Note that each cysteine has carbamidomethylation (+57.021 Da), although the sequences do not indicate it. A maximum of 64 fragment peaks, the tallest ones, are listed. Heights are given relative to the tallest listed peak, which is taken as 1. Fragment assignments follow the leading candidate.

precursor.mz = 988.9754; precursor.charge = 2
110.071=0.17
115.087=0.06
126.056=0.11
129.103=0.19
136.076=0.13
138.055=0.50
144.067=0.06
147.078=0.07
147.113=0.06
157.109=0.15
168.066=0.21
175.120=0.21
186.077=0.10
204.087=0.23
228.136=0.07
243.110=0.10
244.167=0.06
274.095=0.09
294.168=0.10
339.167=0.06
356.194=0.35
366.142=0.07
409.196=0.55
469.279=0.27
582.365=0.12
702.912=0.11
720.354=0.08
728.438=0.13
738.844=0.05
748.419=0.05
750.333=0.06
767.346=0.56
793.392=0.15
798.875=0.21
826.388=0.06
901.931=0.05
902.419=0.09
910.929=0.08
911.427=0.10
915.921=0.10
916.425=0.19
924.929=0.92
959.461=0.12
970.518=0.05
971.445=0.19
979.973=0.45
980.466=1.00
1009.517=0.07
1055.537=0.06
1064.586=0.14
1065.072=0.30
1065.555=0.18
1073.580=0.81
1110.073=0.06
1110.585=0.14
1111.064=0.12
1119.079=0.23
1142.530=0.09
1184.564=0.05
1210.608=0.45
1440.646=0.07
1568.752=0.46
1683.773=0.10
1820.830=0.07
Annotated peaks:
  147.113 y1 +K
  793.392 y6
  1210.608 y9 +FNR
  1568.752 y13
  1683.773 y14 +D
  1820.830 y15 +H
  910.929 y15^2
  294.168 b2 +RH
  409.196 b3 +D
  767.346 b7
  1184.564 b10 +FNR
  798.875 b13^2 +PWE
  915.921 b15^2 +AY
  129.103 y1-H2O
  901.931 y15-H2O^2
  902.419 y15-NH3^2
  979.973 p-H2O^2
  980.466 p-NH3^2
  110.071 imm H
  136.076 imm Y
  911.427 y15^2+i
  916.425 b15^2+i
Top candidate: RHDGSVDFNRPWEAYK
Probability correct: 90%
Mods: none
Chemical formula: C88H125N27O26
Theoretical neutral mass: 1975.9289 Da
Matched intensity: 43%
Cleavages seen: 7 of 15
Source protein: Angiopoietin-related protein 4 (ANGPTL4, Q9BY76)
Organism: Homo sapiens
Measured neutral mass: 1975.936 Da
Stretches of unproven order: G4-D7, F8-R10, P11-E13, A14-Y15

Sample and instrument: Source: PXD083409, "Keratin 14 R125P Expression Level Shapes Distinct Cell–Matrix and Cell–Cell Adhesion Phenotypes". Sample: Homo sapiens. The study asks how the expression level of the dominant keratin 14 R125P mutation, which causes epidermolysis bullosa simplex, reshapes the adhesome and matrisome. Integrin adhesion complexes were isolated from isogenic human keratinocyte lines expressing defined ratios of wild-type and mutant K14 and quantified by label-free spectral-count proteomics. The sample: material: integrin adhesion complexes from keratinocytes; time: 72 h culture; extract: DTBP-crosslinked integrin adhesion complex isolation, in-gel trypsin digestion. The sample was digested using trypsin. The mass spectrometer used for acquisition was Q Exactive HF.